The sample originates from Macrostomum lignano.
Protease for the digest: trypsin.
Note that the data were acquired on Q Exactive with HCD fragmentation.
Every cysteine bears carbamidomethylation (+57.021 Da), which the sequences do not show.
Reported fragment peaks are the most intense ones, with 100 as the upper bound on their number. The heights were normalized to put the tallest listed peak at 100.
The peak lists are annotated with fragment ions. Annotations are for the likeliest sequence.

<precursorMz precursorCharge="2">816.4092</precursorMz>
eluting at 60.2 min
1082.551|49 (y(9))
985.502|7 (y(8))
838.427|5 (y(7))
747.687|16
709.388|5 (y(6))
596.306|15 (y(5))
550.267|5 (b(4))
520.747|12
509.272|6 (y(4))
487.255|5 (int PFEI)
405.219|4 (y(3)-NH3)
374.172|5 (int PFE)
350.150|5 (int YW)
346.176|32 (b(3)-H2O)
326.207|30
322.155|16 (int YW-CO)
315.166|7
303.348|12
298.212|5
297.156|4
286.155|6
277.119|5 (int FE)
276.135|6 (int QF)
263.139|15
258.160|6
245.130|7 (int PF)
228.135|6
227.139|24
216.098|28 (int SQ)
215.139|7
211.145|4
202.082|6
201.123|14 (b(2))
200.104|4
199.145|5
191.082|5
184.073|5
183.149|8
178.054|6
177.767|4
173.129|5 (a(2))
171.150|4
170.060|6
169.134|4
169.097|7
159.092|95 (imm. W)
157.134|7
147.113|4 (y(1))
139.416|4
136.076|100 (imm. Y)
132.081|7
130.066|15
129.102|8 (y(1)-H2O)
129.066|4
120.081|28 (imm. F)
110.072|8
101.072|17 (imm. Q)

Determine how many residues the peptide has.
Its length is 13 residues.

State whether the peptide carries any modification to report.
No, there is none to report.

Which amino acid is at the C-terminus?
K (lysine).

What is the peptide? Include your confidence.
LSYWPFEISSQFK (near certain)

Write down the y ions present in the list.
y1, y4, y5, y6, y7, y8 and y9.